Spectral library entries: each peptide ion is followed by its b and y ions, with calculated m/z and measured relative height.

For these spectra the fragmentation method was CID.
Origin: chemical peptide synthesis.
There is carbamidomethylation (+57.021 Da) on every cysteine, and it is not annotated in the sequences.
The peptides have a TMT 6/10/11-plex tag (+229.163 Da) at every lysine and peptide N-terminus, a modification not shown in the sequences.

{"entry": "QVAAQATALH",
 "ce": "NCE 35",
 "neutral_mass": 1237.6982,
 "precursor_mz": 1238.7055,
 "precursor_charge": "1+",
 "Mz": [1083.636,970.552,899.515,881.484,798.467,782.416,727.430,711.378,599.371,528.334,457.297,358.229],
 "intensity": [1.00,0.54,0.29,0.12,0.27,0.03,0.26,0.02,0.10,0.09,0.06,0.02],
 "ann": ["b9+","b8+","b7+","y9+","b6+","y8+","b5+","y7+","b4+","b3+","b2+","b1+"]}

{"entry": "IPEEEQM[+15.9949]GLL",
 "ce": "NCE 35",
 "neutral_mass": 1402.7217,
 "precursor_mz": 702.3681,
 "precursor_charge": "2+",
 "Mz": [1159.550,1102.529,1061.482,955.493,835.387,827.435,577.301,569.350,449.243,343.254],
 "intensity": [0.20,0.07,0.27,0.20,0.07,0.20,0.13,0.20,0.13,1.00],
 "ann": ["b8+","b7+","y9+","b6+","y7+","b5+","y5+","b3+","y4+","b1+"]}

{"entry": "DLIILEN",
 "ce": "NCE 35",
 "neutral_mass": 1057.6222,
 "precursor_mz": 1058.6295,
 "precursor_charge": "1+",
 "Mz": [926.576,797.533,684.449,571.365,458.281,345.197],
 "intensity": [1.00,0.73,0.94,0.80,0.36,0.20],
 "ann": ["b6+","b5+","b4+","b3+","b2+","b1+"]}

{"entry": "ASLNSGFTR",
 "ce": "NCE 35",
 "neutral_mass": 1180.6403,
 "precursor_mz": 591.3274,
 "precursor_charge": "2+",
 "Mz": [1007.536,906.488,881.448,794.416,759.420,702.398,681.331,615.366,567.289,501.323,480.257,423.235,388.239,301.207,276.167,175.119],
 "intensity": [0.66,0.96,0.94,0.28,1.00,0.32,0.34,0.48,0.30,0.31,0.16,0.04,0.38,0.40,0.06,0.16],
 "ann": ["b8+","b7+","y8+","y7+","b6+","b5+","y6+","b4+","y5+","b3+","y4+","y3+","b2+","b1+","y2+","y1+"]}

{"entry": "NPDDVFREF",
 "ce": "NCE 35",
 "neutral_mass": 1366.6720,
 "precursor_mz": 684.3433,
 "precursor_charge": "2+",
 "Mz": [1024.473,927.421,917.457,812.394,770.388,697.367,671.320,601.804,598.298,556.293,537.282,512.740,451.230,441.266,406.701,344.213,299.653],
 "intensity": [0.48,0.02,0.14,0.57,0.21,0.98,1.00,0.24,0.05,0.60,0.25,0.01,0.03,0.03,0.02,0.37,0.02],
 "ann": ["y8+","y7+","b6+","y6+","b5+","y5+","b4+","b8++","y4+","b3+","b7++","y8++","y3+","b2+","y6++","b1+","y4++"]}

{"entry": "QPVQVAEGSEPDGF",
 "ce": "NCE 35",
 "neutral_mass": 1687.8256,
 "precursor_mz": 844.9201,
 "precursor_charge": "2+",
 "Mz": [1331.611,1254.653,1135.490,1125.610,1038.578,1007.432,981.557,908.363,852.514,837.326,781.477,708.284,682.409,651.262,564.230,554.350,435.187,358.229],
 "intensity": [0.07,1.00,0.07,0.27,0.08,0.05,0.28,0.13,0.11,0.02,0.29,0.20,0.16,0.13,0.14,0.12,0.67,0.06],
 "ann": ["y13+","b10+","y11+","b9+","b8+","y10+","b7+","y9+","b6+","y8+","b5+","y7+","b4+","y6+","y5+","b3+","y4+","b1+"]}

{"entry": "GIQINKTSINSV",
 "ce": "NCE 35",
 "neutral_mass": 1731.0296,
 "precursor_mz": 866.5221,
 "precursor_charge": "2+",
 "Mz": [1445.853,1413.883,1332.768,1300.799,1213.767,1204.710,1112.719,1091.626,977.583,807.983,764.467,755.461,707.445,650.903,641.418,620.325,607.387,556.863,528.334,400.276,287.192],
 "intensity": [0.02,0.01,0.10,0.02,0.02,0.07,0.07,0.16,0.07,0.44,1.00,0.11,0.41,0.44,0.17,0.02,0.18,0.11,0.17,0.09,0.05],
 "ann": ["y11+","b9+","y10+","b8+","b7+","y9+","b6+","y8+","y7+","b11++","b10++","b5+","b9++","b8++","b4+","y6+","b7++","b6++","b3+","b2+","b1+"]}

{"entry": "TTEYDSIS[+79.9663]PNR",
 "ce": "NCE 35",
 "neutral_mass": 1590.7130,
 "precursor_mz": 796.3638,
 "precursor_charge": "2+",
 "Mz": [1417.609,1261.510,1206.513,1160.462,1039.515,1031.419,926.430,868.356,839.398,753.329,724.371,666.297,631.258,580.735,561.308,553.213,516.213,434.682,432.266,386.215,377.168,331.218,289.162],
 "intensity": [0.04,0.02,0.03,0.03,0.08,0.07,0.04,0.05,1.00,0.72,0.19,0.09,0.05,0.05,0.14,0.04,0.03,0.04,0.06,0.41,0.06,0.05,0.02],
 "ann": ["b10+","y10+","b8+","y9+","b7+","y8+","b6+","y7+","b5+","y6+","b4+","y5+","y10++","y9++","b3+","y4+","y8++","y7++","b2+","y3+","y6++","b1+","y2+"]}

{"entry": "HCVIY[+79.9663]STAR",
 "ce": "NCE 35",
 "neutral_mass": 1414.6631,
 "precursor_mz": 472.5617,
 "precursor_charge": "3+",
 "Mz": [889.418,790.349,739.412,677.265,626.328,621.283,535.241,527.260,525.228,491.725,445.213,434.236,395.678,370.210,367.229,347.204,339.136,313.668,264.134,246.156,184.118,175.119],
 "intensity": [0.04,0.63,0.05,1.00,0.66,0.03,0.04,0.30,0.16,0.29,0.27,0.33,0.89,0.36,0.37,0.06,0.04,0.75,0.35,0.03,0.02,0.06],
 "ann": ["y7+","y6+","b4+","y5+","b3+","b8++","b6++","b2+","y8++","b5++","y7++","y4+","y6++","b4++","b1+","y3+","y5++","b3++","b2++","y2+","b1++","y1+"]}

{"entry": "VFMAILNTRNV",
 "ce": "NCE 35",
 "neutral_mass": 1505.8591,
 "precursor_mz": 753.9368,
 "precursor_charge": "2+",
 "Mz": [1178.635,1119.643,1031.567,1018.596,904.553,900.526,829.489,791.469,716.405,695.397,678.385,638.376,607.348,603.321,589.821,489.278,476.307,450.767,388.230,329.239,302.164],
 "intensity": [0.67,0.07,0.29,0.11,0.37,0.32,0.19,0.52,0.34,1.00,0.53,0.69,0.32,0.21,0.04,0.07,0.29,0.04,0.03,0.36,0.03],
 "ann": ["y10+","b8+","y9+","b7+","b6+","y8+","y7+","b5+","y6+","b10++","b4+","b9++","b3+","y5+","y10++","y4+","b2+","y8++","y3+","b1+","y5++"]}

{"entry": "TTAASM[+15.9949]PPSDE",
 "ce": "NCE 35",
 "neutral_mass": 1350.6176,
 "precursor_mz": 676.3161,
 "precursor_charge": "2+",
 "Mz": [849.329,808.407,778.292,691.260,661.372,574.340,544.225,503.303,447.172],
 "intensity": [0.02,1.00,0.04,0.04,0.06,0.04,0.99,0.03,0.01],
 "ann": ["y8+","b6+","y7+","y6+","b5+","b4+","y5+","b3+","y4+"]}

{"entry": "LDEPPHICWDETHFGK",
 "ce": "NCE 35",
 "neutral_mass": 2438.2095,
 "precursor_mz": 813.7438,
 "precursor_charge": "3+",
 "Mz": [1722.799,1658.795,1621.752,1521.736,1492.709,1408.652,1377.682,1248.621,1191.603,1062.542,1048.989,1032.478,1031.572,1003.967,991.475,947.515,930.433,926.954,918.488,878.427,861.903,829.901,818.472,781.429,761.372,746.858,717.424,704.829,689.345,684.377,624.814,596.305,587.324,580.366,531.775,516.290,474.261,459.748,458.281,433.297,409.740,376.276,359.216,343.254],
 "intensity": [0.01,0.01,0.01,0.03,0.06,0.14,0.02,0.16,0.01,0.24,0.12,0.22,0.26,0.20,0.11,0.27,0.39,0.85,0.54,0.14,0.15,0.17,0.09,0.37,0.37,0.70,0.56,0.28,0.11,0.18,0.04,0.30,0.80,0.77,0.04,0.14,0.06,0.52,1.00,0.56,0.03,0.20,0.06,0.24],
 "ann": ["b12+","y11+","b11+","y10+","b10+","y9+","b9+","y8+","b8+","y7+","y15++","b15++","b7+","b14++","y14++","y6+","b13++","y13++","b6+","y12++","b12++","y11++","y5+","b5+","y10++","b10++","y4+","y9++","b9++","b4+","y8++","b8++","b3+","y3+","y7++","b7++","y6++","b6++","b2+","y2+","y5++","y1+","y4++","b1+"]}

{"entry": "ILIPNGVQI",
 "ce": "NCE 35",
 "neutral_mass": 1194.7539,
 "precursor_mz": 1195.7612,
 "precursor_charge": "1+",
 "Mz": [1064.667,936.608,853.514,837.540,780.518,740.430,666.475,627.346,569.422,456.338,343.254],
 "intensity": [0.37,0.45,0.04,0.10,0.07,0.09,0.01,0.54,1.00,0.41,0.05],
 "ann": ["b8+","b7+","y8+","b6+","b5+","y7+","b4+","y6+","b3+","b2+","b1+"]}